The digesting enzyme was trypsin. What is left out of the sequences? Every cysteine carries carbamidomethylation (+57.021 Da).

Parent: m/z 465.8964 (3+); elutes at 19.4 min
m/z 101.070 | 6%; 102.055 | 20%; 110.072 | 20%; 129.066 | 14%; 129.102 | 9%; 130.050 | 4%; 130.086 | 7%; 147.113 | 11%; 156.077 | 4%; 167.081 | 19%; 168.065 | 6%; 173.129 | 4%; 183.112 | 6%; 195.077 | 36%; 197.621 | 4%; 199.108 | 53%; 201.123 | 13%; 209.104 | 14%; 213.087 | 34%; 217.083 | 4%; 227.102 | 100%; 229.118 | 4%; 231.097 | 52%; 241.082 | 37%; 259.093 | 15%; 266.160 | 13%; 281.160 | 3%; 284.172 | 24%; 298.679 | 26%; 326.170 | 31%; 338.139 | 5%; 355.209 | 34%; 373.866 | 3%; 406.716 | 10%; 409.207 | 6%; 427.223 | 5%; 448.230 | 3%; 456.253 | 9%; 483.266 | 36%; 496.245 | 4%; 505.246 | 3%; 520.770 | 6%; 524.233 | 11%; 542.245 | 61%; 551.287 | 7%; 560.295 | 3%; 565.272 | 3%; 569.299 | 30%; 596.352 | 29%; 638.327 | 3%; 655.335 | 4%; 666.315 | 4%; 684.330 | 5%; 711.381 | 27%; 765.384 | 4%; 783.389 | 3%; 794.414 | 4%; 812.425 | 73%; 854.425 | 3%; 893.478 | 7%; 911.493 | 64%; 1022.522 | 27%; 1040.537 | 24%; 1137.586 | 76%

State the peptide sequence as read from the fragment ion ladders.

The precursor, m/z 465.8964 with charge state 3+, has neutral mass 1394.667 Da.

Start at 19.018 (water plus a proton) and follow the y series from the C-terminus:
y1 147.113: +128.095 = K
y2 284.172: +137.059 = H
y3 355.209: +71.037 = A
y4 483.266: +128.057 = Q
y5 596.352: +113.086 = L/I
y6 711.381: +115.029 = D
y7 812.425: +101.044 = T
y8 911.493: +99.068 = V
y9 1040.537: +129.044 = E
y10 1137.586: +97.049 = P
From the final y ion to the full peptide (MH+): 258.09 = perhaps E + E

Reading, N- to C-terminus: [258.09]PEVTDLQAHK (unresolved stretches are given as masses). Mass does not tell L from I, so L stands for either.

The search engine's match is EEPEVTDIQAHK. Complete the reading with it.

The gap of 258.09 is EE, calculated 258.085.
Its calculated mass is 1394.668 Da, and the precursor gives 1394.667.

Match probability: 99%
Ion assignments: {"101.07": "Imm-Q", "102.06": "a1", "110.07": "Imm-H", "129.10": "y1-H2O", "130.09": "y1-NH3", "147.11": "y1", "173.13": "int(VT-CO)", "183.11": "int(VT-H2O)", "199.11": "int(EP-CO)", "201.12": "int(VT)", "209.10": "int(AH)", "217.08": "int(TD)", "227.10": "int(EP)", "229.12": "int(EV)", "231.10": "a2", "241.08": "b2-H2O", "259.09": "b2", "266.16": "y2-H2O", "284.17": "y2", "298.68": "y5 2+", "326.17": "int(PEV)", "355.21": "y3", "406.72": "y7 2+", "456.25": "y8 2+", "483.27": "y4", "520.77": "y9 2+", "542.25": "int(PEVTD)", "560.30": "y10-H2O 2+", "569.30": "y10 2+", "596.35": "y5", "711.38": "y6", "794.41": "y7-H2O", "812.43": "y7", "893.48": "y8-H2O", "911.49": "y8", "1022.52": "y9-H2O", "1040.54": "y9", "1137.59": "y10"}